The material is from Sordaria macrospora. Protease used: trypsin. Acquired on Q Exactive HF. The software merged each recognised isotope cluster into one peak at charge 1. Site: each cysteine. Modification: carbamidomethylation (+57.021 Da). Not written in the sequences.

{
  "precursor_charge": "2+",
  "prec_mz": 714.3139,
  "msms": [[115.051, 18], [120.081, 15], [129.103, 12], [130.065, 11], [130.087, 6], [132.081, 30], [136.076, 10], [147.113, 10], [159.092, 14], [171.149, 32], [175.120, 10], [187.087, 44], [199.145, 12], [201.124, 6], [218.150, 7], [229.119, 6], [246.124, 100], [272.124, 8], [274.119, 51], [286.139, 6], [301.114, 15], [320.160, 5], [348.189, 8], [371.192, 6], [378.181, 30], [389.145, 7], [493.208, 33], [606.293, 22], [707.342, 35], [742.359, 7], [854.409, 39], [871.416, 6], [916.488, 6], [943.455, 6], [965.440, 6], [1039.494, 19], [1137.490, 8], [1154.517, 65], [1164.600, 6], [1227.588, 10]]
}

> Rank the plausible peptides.
SWN[Deamidated]GQFTIDCAK - confident

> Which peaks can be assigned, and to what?
* 120.081 = imm. F
* 129.103 = y1-H2O
* 130.087 = y1-NH3
* 147.113 = y1
* 159.092 = imm. W
* 201.124 = y2-NH3
* 218.150 = y2
* 229.119 = internal ID
* 246.124 = a2
* 274.119 = b2
* 301.114 = internal N[Deamidated]GQ
* 378.181 = y3
* 389.145 = b3
* 493.208 = y4
* 606.293 = y5
* 707.342 = y6
* 854.409 = y7
* 965.440 = y8-NH3
* 1039.494 = y9
* 1137.490 = y10-NH3
* 1154.517 = y10

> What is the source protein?
Peptidase A1 domain-containing protein (SMACR_03712, A0A8S8ZYK3), residues 309 to 320.